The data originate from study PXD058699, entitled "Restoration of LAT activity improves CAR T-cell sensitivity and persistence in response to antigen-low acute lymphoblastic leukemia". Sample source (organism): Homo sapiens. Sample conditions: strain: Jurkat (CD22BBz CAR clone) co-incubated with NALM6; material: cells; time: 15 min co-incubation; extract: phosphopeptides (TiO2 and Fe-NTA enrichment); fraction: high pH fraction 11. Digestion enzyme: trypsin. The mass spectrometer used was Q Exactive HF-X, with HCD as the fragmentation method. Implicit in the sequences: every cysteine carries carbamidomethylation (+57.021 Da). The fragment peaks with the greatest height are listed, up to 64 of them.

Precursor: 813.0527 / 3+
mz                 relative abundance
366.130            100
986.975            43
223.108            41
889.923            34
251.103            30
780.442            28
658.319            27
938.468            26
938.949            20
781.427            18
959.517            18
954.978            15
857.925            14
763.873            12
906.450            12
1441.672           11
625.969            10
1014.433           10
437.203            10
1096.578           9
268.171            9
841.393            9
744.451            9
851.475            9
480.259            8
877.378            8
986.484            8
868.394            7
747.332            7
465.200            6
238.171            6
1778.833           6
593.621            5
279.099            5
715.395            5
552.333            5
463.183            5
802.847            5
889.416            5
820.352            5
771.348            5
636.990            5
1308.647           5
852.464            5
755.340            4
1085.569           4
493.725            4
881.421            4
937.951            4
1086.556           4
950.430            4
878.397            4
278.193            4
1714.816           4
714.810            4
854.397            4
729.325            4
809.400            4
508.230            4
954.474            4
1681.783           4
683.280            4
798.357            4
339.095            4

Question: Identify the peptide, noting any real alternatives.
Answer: SYDVPPPPM[+15.9949]EPDHPFYSNISK[+4.0251], confident

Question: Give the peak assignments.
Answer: y2 at 238.171, y5 at 552.333, y6 at 715.395, y8 at 959.517, y8^2 at 480.259, y9 at 1096.578, y11 at 1308.647, y14 at 1681.783, y14^2 at 841.393, y15 at 1778.833, y15^2 at 889.923, y17^2 at 986.975, b2 at 251.103, b3 at 366.130, b4 at 465.200, y14-CH4SO^2 at 809.400, y15-CH4SO^2 at 857.925, y15-NH3^2 at 881.421, y17-CH4SO^2 at 954.978, a2 at 223.108, a4 at 437.203, internal YD at 279.099